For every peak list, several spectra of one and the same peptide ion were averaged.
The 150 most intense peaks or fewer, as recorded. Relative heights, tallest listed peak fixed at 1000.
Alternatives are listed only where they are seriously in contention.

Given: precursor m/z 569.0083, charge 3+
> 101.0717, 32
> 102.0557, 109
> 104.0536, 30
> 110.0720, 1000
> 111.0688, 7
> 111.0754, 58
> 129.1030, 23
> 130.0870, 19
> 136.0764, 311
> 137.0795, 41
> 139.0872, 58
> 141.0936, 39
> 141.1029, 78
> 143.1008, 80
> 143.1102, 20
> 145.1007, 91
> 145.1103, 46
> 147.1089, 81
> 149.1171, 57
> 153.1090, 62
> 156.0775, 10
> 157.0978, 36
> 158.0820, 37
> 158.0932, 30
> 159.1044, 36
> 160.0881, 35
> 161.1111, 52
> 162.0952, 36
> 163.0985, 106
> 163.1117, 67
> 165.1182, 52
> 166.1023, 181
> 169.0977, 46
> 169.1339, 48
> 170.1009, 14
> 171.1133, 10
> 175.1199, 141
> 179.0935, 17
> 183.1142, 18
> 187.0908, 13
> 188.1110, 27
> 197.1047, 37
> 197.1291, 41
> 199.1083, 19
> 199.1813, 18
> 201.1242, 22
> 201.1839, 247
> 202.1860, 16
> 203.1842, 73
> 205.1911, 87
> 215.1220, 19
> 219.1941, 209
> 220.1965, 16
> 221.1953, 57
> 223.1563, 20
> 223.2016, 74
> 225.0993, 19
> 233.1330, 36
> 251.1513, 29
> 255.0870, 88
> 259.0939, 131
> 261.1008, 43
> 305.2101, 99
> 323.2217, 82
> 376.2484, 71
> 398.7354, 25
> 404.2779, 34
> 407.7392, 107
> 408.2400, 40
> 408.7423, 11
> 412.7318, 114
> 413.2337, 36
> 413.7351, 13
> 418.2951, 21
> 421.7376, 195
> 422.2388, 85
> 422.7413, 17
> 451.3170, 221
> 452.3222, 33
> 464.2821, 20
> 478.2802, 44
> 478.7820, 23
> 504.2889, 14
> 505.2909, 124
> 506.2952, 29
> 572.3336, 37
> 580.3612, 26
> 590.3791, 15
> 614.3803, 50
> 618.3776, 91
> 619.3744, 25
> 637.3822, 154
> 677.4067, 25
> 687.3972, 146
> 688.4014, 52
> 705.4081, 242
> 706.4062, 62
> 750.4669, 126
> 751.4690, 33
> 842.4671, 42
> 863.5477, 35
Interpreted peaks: y1 at 451.3170, y2 at 580.3612, y3 at 637.3822, y4 at 750.4669, y5 at 863.5477, b1 at 376.2484, b2 at 505.2909, b3 at 618.3776, b4 at 705.4081, b5 at 842.4671, b5 2+ at 421.7376, b6 2+ at 478.2802, y3-H2O at 619.3744, b4-H2O at 687.3972, b5-H2O 2+ at 412.7318, a3 at 590.3791, a4 at 677.4067, int LG at 171.1133, int LS-H2O at 183.1142, int SH-CO at 197.1047, int LS at 201.1242, int HL-CO at 223.1563, int SH at 225.0993, int HL at 251.1513, int LLGE at 413.2337, imm E at 102.0557, imm H at 110.0720, tag ion at 305.2101, imm H M+1 at 111.0754, b5 2+ M+1 at 422.2388, b5 2+ M+2 at 422.7413, y1 M+1 at 452.3222, b6 2+ M+1 at 478.7820, b2 M+1 at 506.2952, b4-H2O M+1 at 688.4014, b4 M+1 at 706.4062, y4 M+1 at 751.4690
Plausible peptides:
- (itraq8)-AELSHLLGEK(itraq8), probability 99%
PTMs: an iTRAQ 8-plex tag on the N-terminus and an iTRAQ 8-plex tag on K10
Calculated monoisotopic mass: 1704.0031 Da
Share of listed intensity explained: 49%
From protein: Uncharacterized protein YcbJ (ycbJ, P0AB03)
Species: Escherichia coli
Order not shown by the fragments: none

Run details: The sample under study is from Escherichia coli. MS2 fragmentation method: HCD.